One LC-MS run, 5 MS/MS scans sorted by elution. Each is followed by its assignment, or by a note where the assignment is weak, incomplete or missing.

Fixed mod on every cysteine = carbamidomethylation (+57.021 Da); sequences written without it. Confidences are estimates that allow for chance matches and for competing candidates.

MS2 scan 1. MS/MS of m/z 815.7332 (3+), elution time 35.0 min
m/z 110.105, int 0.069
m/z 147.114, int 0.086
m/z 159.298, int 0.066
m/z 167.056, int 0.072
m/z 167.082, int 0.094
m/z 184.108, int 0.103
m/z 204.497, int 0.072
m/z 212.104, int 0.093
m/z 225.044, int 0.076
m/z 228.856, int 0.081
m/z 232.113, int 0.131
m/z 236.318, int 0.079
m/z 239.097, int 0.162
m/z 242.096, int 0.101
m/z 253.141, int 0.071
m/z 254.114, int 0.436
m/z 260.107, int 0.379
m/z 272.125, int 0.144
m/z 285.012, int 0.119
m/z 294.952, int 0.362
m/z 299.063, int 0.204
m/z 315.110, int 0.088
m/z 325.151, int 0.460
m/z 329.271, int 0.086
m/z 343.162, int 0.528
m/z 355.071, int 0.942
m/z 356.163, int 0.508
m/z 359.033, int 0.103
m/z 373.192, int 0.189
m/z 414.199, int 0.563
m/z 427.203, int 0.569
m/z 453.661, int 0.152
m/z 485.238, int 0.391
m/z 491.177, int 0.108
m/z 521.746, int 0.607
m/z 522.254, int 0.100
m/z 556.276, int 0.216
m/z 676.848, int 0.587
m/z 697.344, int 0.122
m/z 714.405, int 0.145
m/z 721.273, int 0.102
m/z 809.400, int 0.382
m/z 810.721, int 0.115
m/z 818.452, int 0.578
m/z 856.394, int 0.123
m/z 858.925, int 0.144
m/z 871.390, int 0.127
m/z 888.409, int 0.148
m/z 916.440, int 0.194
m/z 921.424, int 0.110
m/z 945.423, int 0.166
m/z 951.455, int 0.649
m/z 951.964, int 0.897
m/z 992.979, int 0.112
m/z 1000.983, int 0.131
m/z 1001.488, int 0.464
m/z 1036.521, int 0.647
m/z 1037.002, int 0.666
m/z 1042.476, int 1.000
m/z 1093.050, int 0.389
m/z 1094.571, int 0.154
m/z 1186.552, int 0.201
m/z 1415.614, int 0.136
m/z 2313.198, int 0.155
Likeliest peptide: QMIAVADENQN(+0.98)HHLEPEEVLK - long shot; or QMIAVADEN(+0.98)QNHHLEPEEVLK - long shot; or QMIAVADENQ(+0.98)NHHLEPEEVLK - long shot
These differ only in where the modification sits.
Ion assignments under the best match: 147.114: y1, 714.405: y6, 858.925: y14^2, 916.440: y15^2, 951.964: y16^2, 1001.488: y17^2, 1037.002: y18^2, 260.107: b2, 373.192: b3, 992.979: y17-NH3^2, 242.096: b2-H2O, 356.163: b3-NH3, 427.203: b4-NH3, 232.113: a2

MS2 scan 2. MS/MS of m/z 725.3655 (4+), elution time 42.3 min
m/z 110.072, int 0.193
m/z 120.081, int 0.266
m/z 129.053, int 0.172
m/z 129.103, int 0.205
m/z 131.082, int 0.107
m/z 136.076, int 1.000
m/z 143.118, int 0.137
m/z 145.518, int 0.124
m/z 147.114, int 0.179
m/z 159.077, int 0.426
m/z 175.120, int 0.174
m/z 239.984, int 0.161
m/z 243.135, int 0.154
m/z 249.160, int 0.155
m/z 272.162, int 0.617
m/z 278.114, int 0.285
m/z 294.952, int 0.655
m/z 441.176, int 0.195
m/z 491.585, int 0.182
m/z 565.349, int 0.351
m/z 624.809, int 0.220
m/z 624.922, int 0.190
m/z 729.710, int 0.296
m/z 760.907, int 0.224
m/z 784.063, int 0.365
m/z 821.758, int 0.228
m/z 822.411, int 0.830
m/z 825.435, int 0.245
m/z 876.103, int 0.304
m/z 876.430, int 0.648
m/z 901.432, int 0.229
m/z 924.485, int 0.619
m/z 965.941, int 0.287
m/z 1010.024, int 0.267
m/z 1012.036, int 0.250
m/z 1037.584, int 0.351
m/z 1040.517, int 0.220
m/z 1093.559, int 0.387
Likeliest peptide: TGLYNYYDDEKEKLQIVEMPLAHK selected as M+1 - likely; or TGLYN(+0.98)YYDDEKEKLQIVEMPLAHK - long shot
Ion assignments under the best match: 147.114: y1, 565.349: y5, 825.435: y7, 1037.584: y9, 1012.036: y17^2, 1093.559: y18^2, 821.758: y20^3, 876.103: y21^3, 159.077: b2, 272.162: b3, 129.103: y1-H2O, 131.082: a2, 278.114: int(YN), 441.176: int(YNY), 110.072: H immonium, 136.076: Y immonium, 876.430: y21^3 M+1

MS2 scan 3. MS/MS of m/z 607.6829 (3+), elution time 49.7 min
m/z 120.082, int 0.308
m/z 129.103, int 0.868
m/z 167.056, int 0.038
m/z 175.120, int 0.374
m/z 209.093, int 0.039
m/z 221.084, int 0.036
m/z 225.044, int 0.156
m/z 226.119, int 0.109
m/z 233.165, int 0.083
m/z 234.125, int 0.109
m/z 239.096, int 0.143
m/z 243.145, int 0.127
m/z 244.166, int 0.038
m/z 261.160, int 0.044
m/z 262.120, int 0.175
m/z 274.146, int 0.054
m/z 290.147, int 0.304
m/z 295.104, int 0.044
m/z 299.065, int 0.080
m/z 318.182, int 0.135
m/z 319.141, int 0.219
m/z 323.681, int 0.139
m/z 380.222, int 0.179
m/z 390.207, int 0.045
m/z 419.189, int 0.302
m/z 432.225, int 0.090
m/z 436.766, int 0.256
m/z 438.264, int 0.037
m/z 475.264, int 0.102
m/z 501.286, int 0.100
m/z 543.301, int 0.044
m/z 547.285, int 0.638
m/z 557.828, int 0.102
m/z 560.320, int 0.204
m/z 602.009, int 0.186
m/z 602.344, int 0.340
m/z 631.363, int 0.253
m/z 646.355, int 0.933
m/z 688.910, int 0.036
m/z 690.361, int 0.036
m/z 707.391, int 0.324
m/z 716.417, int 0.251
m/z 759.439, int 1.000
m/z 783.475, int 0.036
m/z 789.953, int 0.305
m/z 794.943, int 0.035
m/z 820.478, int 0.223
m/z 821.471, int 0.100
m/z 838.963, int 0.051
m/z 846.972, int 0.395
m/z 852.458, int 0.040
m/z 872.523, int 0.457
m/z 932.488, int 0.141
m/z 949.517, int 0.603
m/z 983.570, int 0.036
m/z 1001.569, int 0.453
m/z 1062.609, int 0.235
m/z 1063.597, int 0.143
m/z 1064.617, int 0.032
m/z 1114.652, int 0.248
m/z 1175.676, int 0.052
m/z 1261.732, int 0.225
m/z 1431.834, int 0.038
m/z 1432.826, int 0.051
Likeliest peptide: KNFGLFLEILVKEDR - near certain
Mods: none
Chemical formula: C85H137N21O23
Explained intensity: 85%
Bond coverage: 13 of 14
Ion assignments: 175.120: y1, 290.147: y2, 419.189: y3, 547.285: y4, 274.146: y4^2, 646.355: y5, 323.681: y5^2, 759.439: y6, 380.222: y6^2, 872.523: y7, 436.766: y7^2, 1001.569: y8, 501.286: y8^2, 1114.652: y9, 557.828: y9^2, 1261.732: y10, 631.363: y10^2, 1431.834: y12, 716.417: y12^2, 789.953: y13^2, 846.972: y14^2, 243.145: b2, 560.320: b5, 707.391: b6, 820.478: b7, 949.517: b8, 475.264: b8^2, 1062.609: b9, 1175.676: b10, 226.119: b2-NH3, 543.301: b5-NH3, 690.361: b6-NH3, 932.488: b8-NH3, 602.009: prec-NH3^3, 233.165: int(LF-CO), 234.125: int(NF-CO), 261.160: int(LF), 262.120: int(NF), 318.182: int(FGL), 319.141: int(NFG), 390.207: int(FLE), 432.225: int(NFGL), 120.082: F immonium, 602.344: prec-NH3^3 M+1, 1432.826: y12 M+1

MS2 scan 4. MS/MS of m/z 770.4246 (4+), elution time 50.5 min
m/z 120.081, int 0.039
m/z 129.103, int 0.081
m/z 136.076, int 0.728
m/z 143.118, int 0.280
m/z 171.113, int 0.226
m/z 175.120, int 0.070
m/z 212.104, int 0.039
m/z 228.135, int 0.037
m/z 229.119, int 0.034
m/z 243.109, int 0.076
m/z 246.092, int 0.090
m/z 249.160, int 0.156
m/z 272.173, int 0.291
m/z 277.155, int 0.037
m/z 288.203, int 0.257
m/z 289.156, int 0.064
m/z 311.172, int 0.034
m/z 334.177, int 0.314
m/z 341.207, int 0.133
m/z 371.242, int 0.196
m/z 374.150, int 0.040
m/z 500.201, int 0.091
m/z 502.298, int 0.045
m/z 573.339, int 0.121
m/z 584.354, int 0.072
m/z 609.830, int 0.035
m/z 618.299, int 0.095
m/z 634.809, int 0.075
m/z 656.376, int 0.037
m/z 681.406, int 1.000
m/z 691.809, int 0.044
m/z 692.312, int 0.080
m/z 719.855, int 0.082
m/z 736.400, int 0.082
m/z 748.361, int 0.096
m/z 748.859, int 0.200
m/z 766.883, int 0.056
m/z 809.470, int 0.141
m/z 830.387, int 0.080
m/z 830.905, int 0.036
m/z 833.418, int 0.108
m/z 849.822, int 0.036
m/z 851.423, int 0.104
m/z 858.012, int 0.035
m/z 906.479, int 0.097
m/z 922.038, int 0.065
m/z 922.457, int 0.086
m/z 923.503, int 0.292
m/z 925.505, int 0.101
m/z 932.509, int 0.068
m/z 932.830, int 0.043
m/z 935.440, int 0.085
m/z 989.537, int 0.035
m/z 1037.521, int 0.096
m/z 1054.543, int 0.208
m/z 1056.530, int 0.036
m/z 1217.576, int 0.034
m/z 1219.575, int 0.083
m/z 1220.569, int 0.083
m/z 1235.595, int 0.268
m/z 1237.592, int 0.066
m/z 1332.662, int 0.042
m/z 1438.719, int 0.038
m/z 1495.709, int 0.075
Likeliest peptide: LGIEGLSLHNVLKLNIQPSEADYAVDIR selected as M+1 - very likely
Mods: none
Chemical formula: C137H225N37O43
Explained intensity: 38%
Bond coverage: 10 of 27
Ion assignments: 175.120: y1, 288.203: y2, 502.298: y4, 573.339: y5, 736.400: y6, 851.423: y7, 922.457: y8, 1235.595: y11, 618.299: y11^2, 171.113: b2, 858.012: b16^2, 922.038: b17^2, 833.418: y7-H2O, 1217.576: y11-H2O, 143.118: a2, 334.177: int(YAV), 500.201: int(PSEAD), 136.076: Y immonium

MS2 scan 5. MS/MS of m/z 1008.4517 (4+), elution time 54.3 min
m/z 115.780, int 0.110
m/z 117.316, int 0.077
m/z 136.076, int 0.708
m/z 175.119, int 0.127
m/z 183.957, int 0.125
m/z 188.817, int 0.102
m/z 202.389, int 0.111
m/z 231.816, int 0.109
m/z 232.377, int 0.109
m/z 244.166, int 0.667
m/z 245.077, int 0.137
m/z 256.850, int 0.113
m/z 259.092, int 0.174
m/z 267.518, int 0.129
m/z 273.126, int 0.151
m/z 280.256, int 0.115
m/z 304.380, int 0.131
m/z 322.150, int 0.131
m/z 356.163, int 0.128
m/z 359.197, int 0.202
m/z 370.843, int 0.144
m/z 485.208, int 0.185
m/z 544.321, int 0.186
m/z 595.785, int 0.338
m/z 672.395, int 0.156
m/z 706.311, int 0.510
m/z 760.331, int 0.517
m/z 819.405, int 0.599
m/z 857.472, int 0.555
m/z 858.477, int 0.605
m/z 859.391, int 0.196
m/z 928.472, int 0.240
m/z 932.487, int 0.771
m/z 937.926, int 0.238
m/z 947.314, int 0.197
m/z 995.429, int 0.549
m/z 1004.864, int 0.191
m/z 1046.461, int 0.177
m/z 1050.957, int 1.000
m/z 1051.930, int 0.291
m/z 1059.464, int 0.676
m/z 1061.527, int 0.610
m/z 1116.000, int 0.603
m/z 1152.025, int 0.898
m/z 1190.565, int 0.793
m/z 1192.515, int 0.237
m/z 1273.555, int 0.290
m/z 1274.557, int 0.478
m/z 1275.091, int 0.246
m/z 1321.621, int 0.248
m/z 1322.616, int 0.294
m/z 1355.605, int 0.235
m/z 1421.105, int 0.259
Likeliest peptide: DRAEAYLIEEMYDEAIQDYETAQEHNENDQQIR selected as M+1 - very likely
Mods: none
Chemical formula: C169H253N47O66S
Explained intensity: 52%
Bond coverage: 13 of 32
Ion assignments: 175.119: y1, 544.321: y4, 937.926: y15^2, 995.429: y16^2, 1059.464: y17^2, 1116.000: y18^2, 1273.555: y21^2, 706.311: b6, 819.405: b7, 932.487: b8, 1061.527: b9, 1190.565: b10, 595.785: b10^2, 1321.621: b11, 1050.957: y17-NH3^2, 245.077: int(DE), 259.092: int(EE), 136.076: Y immonium, 1322.616: b11 M+1

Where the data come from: The analysed material came from Homo sapiens. Digest: trypsin. Ion dissociation was performed by HCD.